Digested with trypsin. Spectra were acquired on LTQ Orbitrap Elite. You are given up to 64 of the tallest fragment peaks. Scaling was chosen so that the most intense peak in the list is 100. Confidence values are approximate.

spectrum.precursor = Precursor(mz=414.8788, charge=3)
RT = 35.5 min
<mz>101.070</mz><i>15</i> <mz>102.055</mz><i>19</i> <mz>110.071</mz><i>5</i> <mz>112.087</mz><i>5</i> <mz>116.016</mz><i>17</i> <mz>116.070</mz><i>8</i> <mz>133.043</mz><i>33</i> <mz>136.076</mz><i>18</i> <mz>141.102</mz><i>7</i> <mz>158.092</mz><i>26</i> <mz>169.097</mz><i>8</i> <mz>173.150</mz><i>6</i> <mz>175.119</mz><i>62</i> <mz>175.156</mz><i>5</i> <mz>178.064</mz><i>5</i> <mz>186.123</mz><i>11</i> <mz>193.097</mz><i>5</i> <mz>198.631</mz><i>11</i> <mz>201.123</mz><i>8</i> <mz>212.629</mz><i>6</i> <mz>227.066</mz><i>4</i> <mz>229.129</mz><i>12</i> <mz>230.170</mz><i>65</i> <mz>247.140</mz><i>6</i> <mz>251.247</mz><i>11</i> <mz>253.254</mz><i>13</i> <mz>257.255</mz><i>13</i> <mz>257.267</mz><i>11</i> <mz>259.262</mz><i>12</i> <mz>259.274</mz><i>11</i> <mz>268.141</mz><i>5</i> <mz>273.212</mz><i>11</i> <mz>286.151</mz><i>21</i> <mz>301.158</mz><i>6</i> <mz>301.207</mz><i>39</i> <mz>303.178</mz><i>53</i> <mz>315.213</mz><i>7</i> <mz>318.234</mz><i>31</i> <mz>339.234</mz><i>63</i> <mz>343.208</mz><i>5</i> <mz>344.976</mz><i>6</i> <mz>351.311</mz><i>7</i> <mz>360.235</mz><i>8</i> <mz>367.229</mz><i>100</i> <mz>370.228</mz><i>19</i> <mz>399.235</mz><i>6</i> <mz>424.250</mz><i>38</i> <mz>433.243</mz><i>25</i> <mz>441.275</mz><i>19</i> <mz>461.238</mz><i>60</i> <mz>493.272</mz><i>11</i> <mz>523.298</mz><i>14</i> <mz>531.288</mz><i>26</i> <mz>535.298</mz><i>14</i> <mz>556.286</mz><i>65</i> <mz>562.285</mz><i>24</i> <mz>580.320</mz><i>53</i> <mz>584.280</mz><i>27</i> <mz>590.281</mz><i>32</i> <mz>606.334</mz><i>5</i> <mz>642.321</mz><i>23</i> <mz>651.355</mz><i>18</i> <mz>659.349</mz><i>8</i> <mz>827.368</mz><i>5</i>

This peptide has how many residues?
Number of residues: 9.

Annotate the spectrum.
175.119: y1 | 303.178: y3 | 531.288: y5 | 659.349: y6 | 367.229: b1 | 424.250: b2 | 212.629: b2++ | 584.280: b3 | 827.368: b5 | 158.092: y1-NH3 | 229.129: y2-NH3 | 286.151: y3-NH3 | 399.235: y4-NH3 | 642.321: y6-NH3 | 339.234: a1 | 556.286: a3 | 101.070: immonium Q | 110.071: immonium H | 112.087: immonium R-NH3 | 133.043: immonium C(cam) | 230.170: cleaved tag

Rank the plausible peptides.
[+229.1629]-HGC[+57.0215]QDIGAR
Match probability: 99%

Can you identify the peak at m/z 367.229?
m/z: 367.229 | Ion: b1 | Description: the first residue (H), charge 1+

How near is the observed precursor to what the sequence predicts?
The m/z should be 414.8785 in theory, so the error is +0.6 ppm.